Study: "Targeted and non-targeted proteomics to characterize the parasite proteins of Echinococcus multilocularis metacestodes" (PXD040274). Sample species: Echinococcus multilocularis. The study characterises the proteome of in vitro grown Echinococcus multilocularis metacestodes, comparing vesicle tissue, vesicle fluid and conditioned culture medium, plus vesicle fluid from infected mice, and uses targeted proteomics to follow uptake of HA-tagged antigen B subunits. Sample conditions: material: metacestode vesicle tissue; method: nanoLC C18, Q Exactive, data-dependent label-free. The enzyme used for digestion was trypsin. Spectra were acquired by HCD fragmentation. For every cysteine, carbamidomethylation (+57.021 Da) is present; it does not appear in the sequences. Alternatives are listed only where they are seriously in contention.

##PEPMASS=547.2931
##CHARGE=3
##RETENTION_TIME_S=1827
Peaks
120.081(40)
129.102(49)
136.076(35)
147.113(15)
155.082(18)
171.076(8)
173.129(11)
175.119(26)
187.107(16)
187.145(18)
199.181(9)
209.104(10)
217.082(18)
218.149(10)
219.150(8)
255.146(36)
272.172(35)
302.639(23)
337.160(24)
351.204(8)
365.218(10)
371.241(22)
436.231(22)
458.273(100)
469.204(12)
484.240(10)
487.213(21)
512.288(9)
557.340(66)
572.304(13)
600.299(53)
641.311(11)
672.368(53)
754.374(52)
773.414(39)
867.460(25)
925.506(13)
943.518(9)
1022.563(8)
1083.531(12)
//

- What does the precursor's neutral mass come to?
  A neutral mass of 1638.857 Da follows from (m/z − 1.00728) × 3.

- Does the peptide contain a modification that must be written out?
  None to report.

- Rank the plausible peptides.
  KGEGDIPGLTDVSVPR
Reliability: firm, 99%

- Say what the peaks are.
  155.08 (PG internal), 175.12 (y1), 187.11 (VS internal), 217.08 (TD internal), 255.15 (y2-NH3), 272.17 (y2), 371.24 (y3), 458.27 (y4), 469.20 (b5-H2O), 484.24 (PGLTD internal), 487.21 (b5), 557.34 (y5), 572.30 (a6), 600.30 (b6), 672.37 (y6), 754.37 (b8), 773.41 (y7), 867.46 (b9), 925.51 (y9-H2O), 943.52 (y9), 1022.56 (y10-H2O), 1083.53 (b11)

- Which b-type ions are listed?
  b5, b6, b8, b9 and b11.